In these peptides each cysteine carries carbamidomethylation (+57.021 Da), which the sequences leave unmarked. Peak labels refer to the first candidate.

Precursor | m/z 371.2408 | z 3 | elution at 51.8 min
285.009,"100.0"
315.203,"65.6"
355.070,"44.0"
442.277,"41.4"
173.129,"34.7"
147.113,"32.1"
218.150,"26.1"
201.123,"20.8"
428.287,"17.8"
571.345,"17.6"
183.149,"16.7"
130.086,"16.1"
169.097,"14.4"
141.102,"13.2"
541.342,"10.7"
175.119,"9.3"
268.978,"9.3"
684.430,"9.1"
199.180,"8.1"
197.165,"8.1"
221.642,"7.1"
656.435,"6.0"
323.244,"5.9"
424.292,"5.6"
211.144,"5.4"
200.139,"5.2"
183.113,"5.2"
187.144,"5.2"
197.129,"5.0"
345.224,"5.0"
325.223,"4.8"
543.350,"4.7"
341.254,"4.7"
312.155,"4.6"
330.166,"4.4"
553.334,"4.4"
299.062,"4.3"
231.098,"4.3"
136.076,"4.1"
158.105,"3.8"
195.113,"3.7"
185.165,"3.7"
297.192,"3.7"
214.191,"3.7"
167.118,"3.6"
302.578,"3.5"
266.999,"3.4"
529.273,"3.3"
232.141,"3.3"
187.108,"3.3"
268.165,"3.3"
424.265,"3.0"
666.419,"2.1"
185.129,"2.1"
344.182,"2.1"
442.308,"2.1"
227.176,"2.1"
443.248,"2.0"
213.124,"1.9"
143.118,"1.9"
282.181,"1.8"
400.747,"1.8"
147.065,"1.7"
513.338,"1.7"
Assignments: [(130.086, "y1-17"), (147.113, "y1"), (158.105, "y3^2+"), (200.139, "y2-18"), (201.123, "y2-17"), (214.191, "a2"), (218.150, "y2"), (282.181, "internal-LPA"), (297.192, "y3-18"), (312.155, "internal-VTE-18"), (315.203, "y3"), (323.244, "b3-18"), (330.166, "internal-VTE"), (341.254, "b3"), (344.182, "internal-TEI"), (424.292, "b4-18"), (428.287, "y4"), (443.248, "internal-IVTE"), (543.350, "a5"), (553.334, "b5-18"), (571.345, "b5"), (656.435, "a6"), (666.419, "b6-18"), (684.430, "b6")]
Putative peptide: KIVTEILPAK
Reliability: very high, 99%
Modifications: none | Monoisotopic mass: 1110.7012 Da | Order taken from the database: K1-V3, T4-E5

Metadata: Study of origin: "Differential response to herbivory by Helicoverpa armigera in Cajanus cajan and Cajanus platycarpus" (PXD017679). The sample derives from Cajanus cajan. Recorded for this sample: material: leaf. The enzyme used for digestion was trypsin. Instrument for these spectra: Q Exactive HF.